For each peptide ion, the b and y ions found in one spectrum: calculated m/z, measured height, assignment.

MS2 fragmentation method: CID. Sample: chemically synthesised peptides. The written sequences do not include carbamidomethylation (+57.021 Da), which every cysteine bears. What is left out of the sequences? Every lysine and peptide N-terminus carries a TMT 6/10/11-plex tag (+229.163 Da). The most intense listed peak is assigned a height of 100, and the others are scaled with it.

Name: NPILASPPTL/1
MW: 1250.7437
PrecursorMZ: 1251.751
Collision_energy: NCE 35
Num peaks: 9
427.255 6 y4
441.266 4 b2
554.350 14 b3
667.434 28 b4
738.471 50 b5
825.503 100 b6
908.545 6 y9
922.556 1 b7
1120.656 9 b9

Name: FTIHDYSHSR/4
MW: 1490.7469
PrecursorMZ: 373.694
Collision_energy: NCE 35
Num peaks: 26
131.579 3 y2^2+
175.119 14 y1
200.109 12 y3^2+
217.107 2 y5^3+
243.625 10 y4^2+
262.151 38 y2
301.135 94 y7^3+
325.156 24 y5^2+
338.830 14 y8^3+
364.718 100 b4^2+
377.239 7 b1
382.670 30 y6^2+
399.210 24 y3
410.875 12 b8^3+
422.232 37 b5^2+
439.886 17 b9^3+
451.199 77 y7^2+
478.286 56 b2
486.242 17 y4
503.763 19 b6^2+
507.741 4 y8^2+
547.279 14 b7^2+
558.265 3 y9^2+
591.370 36 b3
649.305 10 y5
764.332 6 y6

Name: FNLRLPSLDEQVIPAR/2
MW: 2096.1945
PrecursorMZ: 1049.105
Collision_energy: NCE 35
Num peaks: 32
343.209 6 y3
377.239 2 b1
456.293 3 y4
491.282 4 b2
555.361 2 y5
604.366 5 b3
643.377 9 b9^2+
683.420 18 y6
707.898 3 b10^2+
747.425 1 y13^2+
760.467 11 b4
771.927 12 b11^2+
803.967 6 y14^2+
812.462 100 y7
821.462 24 b12^2+
860.989 3 y15^2+
873.551 6 b5
878.004 9 b13^2+
927.489 5 y8
962.049 6 b15^2+
970.604 9 b6
1127.605 2 y10
1170.720 3 b8
1224.658 19 y11
1285.747 98 b9
1337.742 12 y12
1414.789 13 b10
1542.848 2 b11
1606.927 2 y14
1641.916 5 b12
1755.000 15 b13
1923.090 6 b15

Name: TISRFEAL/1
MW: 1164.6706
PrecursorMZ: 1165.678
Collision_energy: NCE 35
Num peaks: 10
331.218 2 b1
444.302 8 b2
531.334 6 b3
635.351 3 y5
687.435 21 b4
722.383 5 y6
834.503 10 b5
835.467 10 y7
963.546 100 b6
1034.583 31 b7

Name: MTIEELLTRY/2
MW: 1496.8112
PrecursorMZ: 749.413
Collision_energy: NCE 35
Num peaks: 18
333.203 10 y5^2+
338.182 2 y2
361.211 17 b1
439.230 5 y3
462.258 12 b2
552.314 7 y4
575.342 12 b3
658.876 100 b9^2+
665.398 43 y5
704.385 40 b4
794.441 29 y6
833.428 64 b5
923.483 19 y7
946.512 40 b6
1036.567 14 y8
1059.596 26 b7
1137.615 38 y9
1160.643 7 b8

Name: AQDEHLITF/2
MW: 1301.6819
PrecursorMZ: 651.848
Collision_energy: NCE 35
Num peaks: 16
267.134 7 y2
301.207 2 b1
315.684 1 y5^2+
380.218 5 y3
405.701 63 b5^2+
462.243 100 b6^2+
493.302 5 y4
518.785 93 b7^2+
544.293 26 b3
569.309 94 b8^2+
630.361 15 y5
673.335 8 b4
759.404 7 y6
810.394 12 b5
923.478 15 b6
1036.562 4 b7

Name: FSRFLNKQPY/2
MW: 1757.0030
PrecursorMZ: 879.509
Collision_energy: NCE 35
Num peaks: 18
279.134 1 y2
377.239 2 b1
464.271 1 b2
620.372 2 b3
647.877 2 y8^2+
676.416 26 b7^2+
691.393 3 y9^2+
740.445 100 b8^2+
764.450 8 y4
767.440 3 b4
788.972 28 b9^2+
991.577 2 y6
994.567 7 b6
1138.646 5 y7
1294.747 2 y8
1351.825 2 b7
1381.779 2 y9
1479.884 3 b8

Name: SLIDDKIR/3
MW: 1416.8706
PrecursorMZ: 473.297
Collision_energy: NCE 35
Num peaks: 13
175.119 8 y1
288.203 1 y2
317.202 1 b1
323.234 47 y3^2+
380.748 100 y4^2+
430.286 6 b2
438.261 2 y5^2+
543.370 3 b3
551.345 3 y7^2+
565.845 18 b6^2+
622.387 30 b7^2+
658.397 39 b4
773.424 16 b5

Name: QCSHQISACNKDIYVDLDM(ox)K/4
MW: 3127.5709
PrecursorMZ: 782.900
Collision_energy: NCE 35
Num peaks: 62
262.159 1 y2^2+
319.673 2 y3^2+
358.229 14 b1
371.679 8 b4^2+
376.276 24 y1
433.728 3 y5^2+
435.708 52 b5^2+
483.262 5 y6^2+
492.250 19 b6^2+
518.259 7 b2
523.311 25 y2
535.766 8 b7^2+
564.794 3 y7^2+
571.285 9 b8^2+
571.988 2 y10^3+
591.636 18 b11^3+
605.291 14 b3
621.336 5 y8^2+
629.978 70 b12^3+
638.338 35 y3
651.300 11 b9^2+
667.673 97 b13^3+
678.850 6 y9^2+
687.025 10 y13^3+
708.322 10 b10^2+
716.036 17 y14^3+
722.028 100 b14^3+
742.350 31 b4
751.422 39 y4
753.730 11 y15^3+
755.050 77 b15^3+
793.393 98 b16^3+
796.417 2 y16^3+
831.087 48 b17^3+
842.103 5 y17^3+
857.479 2 y10^2+
866.449 28 y5
869.430 82 b18^3+
870.409 9 b5
871.114 6 y18^3+
886.950 3 b11^2+
914.500 8 y11^2+
918.441 23 b19^3+
924.457 5 y19^3+
944.464 16 b12^2+
965.518 16 y6
983.493 3 b6
994.515 20 y12^2+
1001.006 11 b13^2+
1030.034 9 y13^2+
1070.525 2 b7
1073.550 60 y14^2+
1082.538 17 b14^2+
1128.581 11 y7
1130.092 20 y15^2+
1132.072 24 b15^2+
1189.585 20 b16^2+
1194.121 6 y16^2+
1241.665 5 y8
1246.127 6 b17^2+
1303.641 5 b18^2+
1356.692 2 y9

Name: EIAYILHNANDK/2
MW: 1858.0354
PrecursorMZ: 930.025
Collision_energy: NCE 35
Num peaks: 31
359.213 26 b1
376.276 67 y1
464.246 1 y6^2+
472.297 27 b2
491.303 6 y2
520.788 4 y7^2+
535.316 1 b7^2+
543.334 44 b3
577.330 4 y8^2+
592.337 7 b8^2+
605.346 16 y3
658.862 2 y9^2+
676.383 26 y4
684.877 2 b10^2+
694.380 2 y10^2+
706.397 92 b4
742.391 8 b11^2+
750.922 13 y11^2+
790.426 65 y5
819.481 100 b5
932.565 20 b6
1040.569 73 y7
1069.624 29 b7
1153.653 31 y8
1183.667 14 b8
1254.704 8 b9
1316.716 33 y9
1368.747 7 b10
1387.753 21 y10
1483.774 46 b11
1500.837 9 y11

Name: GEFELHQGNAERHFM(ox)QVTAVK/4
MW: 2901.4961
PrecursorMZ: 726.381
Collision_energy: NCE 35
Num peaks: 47
376.276 18 y1
416.234 2 b2
471.748 10 b6^2+
475.344 21 y2
511.299 1 y7^2+
535.777 17 b7^2+
546.381 22 y3
563.303 3 b3
564.288 8 b8^2+
578.955 4 b13^3+
592.652 1 y13^3+
611.659 1 y14^3+
621.309 9 b9^2+
627.978 10 b14^3+
647.429 65 y4
653.363 6 y9^2+
654.346 7 y15^3+
656.828 12 b10^2+
676.990 24 b15^3+
692.345 44 b4
700.032 20 y16^3+
731.414 16 y10^2+
737.727 27 y17^3+
746.497 12 y5
752.699 100 b17^3+
780.741 37 y18^3+
786.381 17 b18^3+
795.935 7 y11^2+
799.400 11 b12^2+
805.429 38 b5
810.060 19 b19^3+
829.764 4 y19^3+
831.453 4 y12^2+
843.083 3 b20^3+
867.929 13 b13^2+
874.556 7 y6
888.475 9 y13^2+
916.986 54 y14^2+
941.463 11 b14^2+
942.488 15 b6
981.015 28 y15^2+
1014.981 4 b15^2+
1021.591 2 y7
1049.544 2 y16^2+
1070.547 1 b7
1079.010 1 b16^2+
1128.545 2 b17^2+

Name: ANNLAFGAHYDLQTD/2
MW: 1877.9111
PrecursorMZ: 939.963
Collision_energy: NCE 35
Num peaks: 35
301.207 2 b1
363.151 1 y3
415.250 2 b2
446.196 2 y7^2+
476.235 2 y4
481.714 2 y8^2+
529.293 7 b3
563.304 11 b9^2+
583.759 2 y10^2+
591.262 1 y5
619.278 1 y11^2+
642.377 10 b4
644.835 10 b10^2+
675.820 5 y12^2+
702.349 47 b11^2+
713.414 22 b5
732.841 2 y13^2+
754.325 9 y6
758.891 59 b12^2+
789.863 12 y14^2+
822.920 91 b13^2+
860.483 26 b6
873.444 100 b14^2+
891.384 35 y7
917.504 59 b7
962.421 3 y8
988.541 29 b8
1019.443 9 y9
1125.600 20 b9
1166.511 8 y10
1237.548 4 y11
1288.664 5 b10
1403.691 4 b11
1516.775 7 b12
1578.718 3 y14

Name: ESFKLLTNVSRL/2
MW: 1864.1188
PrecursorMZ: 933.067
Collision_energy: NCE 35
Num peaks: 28
359.213 10 b1
375.235 3 y3
446.245 6 b2
458.285 2 y8^2+
474.303 4 y4
588.346 17 y5
593.313 5 b3
636.914 4 y9^2+
639.397 14 b7^2+
689.394 24 y6
696.419 53 b8^2+
710.448 8 y10^2+
745.953 32 b9^2+
753.964 50 y11^2+
789.469 14 b10^2+
802.478 30 y7
867.519 100 b11^2+
915.562 35 y8
950.571 22 b4
1063.655 20 b5
1176.739 22 b6
1272.820 9 y9
1277.787 8 b7
1391.830 10 b8
1419.889 6 y10
1490.898 8 b9
1506.921 17 y11
1577.930 6 b10

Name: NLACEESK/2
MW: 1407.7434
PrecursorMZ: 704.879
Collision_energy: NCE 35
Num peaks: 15
344.213 77 b1
361.200 4 y4^2+
376.276 29 y1
457.297 61 b2
463.308 97 y2
528.334 63 b3
592.350 63 y3
688.365 36 b4
721.393 27 y4
817.408 40 b5
881.424 86 y5
946.450 66 b6
952.461 100 y6
1033.482 20 b7
1065.545 44 y7